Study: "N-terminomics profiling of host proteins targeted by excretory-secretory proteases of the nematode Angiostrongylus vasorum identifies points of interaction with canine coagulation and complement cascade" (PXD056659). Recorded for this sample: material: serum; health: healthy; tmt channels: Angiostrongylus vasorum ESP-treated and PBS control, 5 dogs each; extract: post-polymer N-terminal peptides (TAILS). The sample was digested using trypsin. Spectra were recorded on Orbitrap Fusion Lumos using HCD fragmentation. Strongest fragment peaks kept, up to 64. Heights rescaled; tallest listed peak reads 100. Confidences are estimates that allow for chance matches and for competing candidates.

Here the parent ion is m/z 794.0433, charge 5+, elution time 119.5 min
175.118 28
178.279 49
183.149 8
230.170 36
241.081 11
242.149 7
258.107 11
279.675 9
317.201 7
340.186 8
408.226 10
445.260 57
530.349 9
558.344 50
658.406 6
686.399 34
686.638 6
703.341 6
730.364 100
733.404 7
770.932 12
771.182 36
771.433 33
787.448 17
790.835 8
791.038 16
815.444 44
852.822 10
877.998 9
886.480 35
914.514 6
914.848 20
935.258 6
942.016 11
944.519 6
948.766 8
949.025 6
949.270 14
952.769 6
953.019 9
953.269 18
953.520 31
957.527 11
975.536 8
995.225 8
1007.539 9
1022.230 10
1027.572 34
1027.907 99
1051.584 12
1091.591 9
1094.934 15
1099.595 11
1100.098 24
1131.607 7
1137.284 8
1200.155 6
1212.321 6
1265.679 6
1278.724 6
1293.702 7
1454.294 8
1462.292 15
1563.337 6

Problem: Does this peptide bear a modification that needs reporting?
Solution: Yes. On the peptide: a TMT 6/10/11-plex tag on the N-terminus, a TMT 6/10/11-plex tag on K11, a TMT 6/10/11-plex tag on K17 and a TMT 6/10/11-plex tag on K20.

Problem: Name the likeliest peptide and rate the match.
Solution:
- (+229.16)-SQLQEAPLEWK(+229.16)ALMEMK(+229.16)QMK(+229.16)MTLER: 99%

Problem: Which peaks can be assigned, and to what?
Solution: 175.12 (y1), 1265.68 (y8), 942.02 (y11(2+)), 1007.54 (y12(2+)), 1099.60 (y14(2+)), 733.40 (y14(3+)), 914.51 (y16(3+)), 957.53 (y17(3+)), 995.23 (y18(3+)), 1027.57 (y19(3+)), 317.20 (b1), 445.26 (b2), 558.34 (b3), 686.40 (b4), 815.44 (b5), 886.48 (b6), 530.35 (a3), 658.41 (a4), 787.45 (a5), 340.19 (int. PLE), 230.17 (cleaved tag), 914.85 (y16(3+) iso1), 1027.91 (y19(3+) iso1), 1100.10 (y14(2+) iso1)

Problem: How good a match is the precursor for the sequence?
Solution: The calculated m/z is 794.0430, so the error is +0.4 ppm.

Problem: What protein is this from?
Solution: Fibrinogen A-alpha-chain (Q28243, Canis lupus), residues 61 to 85 (other genes whose proteins hold it: 1).

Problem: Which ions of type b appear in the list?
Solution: b1, b2, b3, b4, b5 and b6.